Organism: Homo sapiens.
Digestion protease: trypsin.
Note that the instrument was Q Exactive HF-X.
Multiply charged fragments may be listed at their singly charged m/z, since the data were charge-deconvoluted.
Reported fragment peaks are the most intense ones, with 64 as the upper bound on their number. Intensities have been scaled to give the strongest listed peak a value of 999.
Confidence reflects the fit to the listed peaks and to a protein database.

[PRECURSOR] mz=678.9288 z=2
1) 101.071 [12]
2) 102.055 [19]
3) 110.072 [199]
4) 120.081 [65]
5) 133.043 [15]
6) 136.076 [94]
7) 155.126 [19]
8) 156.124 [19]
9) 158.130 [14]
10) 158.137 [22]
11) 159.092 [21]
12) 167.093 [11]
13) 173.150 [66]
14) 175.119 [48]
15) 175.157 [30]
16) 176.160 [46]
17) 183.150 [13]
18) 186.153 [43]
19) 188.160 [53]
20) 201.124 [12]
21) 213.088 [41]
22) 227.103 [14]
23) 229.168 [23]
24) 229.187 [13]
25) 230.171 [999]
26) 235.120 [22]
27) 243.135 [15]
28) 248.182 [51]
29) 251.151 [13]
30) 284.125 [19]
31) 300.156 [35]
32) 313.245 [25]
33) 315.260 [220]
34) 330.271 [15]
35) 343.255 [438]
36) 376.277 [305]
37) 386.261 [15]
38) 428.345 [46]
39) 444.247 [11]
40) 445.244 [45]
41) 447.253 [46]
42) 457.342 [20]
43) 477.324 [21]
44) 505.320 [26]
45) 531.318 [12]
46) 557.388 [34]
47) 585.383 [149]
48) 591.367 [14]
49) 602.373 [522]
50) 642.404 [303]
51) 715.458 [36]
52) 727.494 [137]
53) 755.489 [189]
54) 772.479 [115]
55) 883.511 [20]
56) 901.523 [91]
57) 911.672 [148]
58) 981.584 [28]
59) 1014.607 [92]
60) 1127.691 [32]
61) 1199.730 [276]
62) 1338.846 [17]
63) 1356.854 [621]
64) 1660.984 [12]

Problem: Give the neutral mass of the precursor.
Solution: The calculation (m/z − 1.00728) × 2 returns 1355.843 Da.

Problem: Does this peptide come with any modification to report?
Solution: Yes, it has a TMT 6/10/11-plex tag on the N-terminus and a TMT 6/10/11-plex tag on K8.

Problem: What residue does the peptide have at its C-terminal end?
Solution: It is lysine (K).

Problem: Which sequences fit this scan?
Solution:
  (+229.16)-LIEGLPEK(+229.16) | 0.99

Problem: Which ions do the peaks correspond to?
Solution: 102.06 imm(E); 227.10 int(PE); 230.17 intact tag; 243.14 int(IE); 300.16 int(IEG); 315.26 a1; 343.26 b1; 376.28 y1; 428.35 a2; 505.32 y2; 557.39 a3; 585.38 b3; 602.37 y3; 642.40 b4; 715.46 y4; 727.49 a5; 755.49 b5; 772.48 y5; 883.51 y6-H2O; 901.52 y6; 981.58 b7; 1014.61 y7; 1356.85 parent

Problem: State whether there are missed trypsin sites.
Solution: No.

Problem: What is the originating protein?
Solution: Large ribosomal subunit protein mL37 (MRPL37, Q9BZE1), residues 128 to 135.

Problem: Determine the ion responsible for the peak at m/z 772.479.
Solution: The ion observed at m/z 772.479 is y5. It represents the last 5 residues (GLPEK), charge 1+.

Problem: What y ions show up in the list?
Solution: y1, y2, y3, y4, y5, y6 and y7.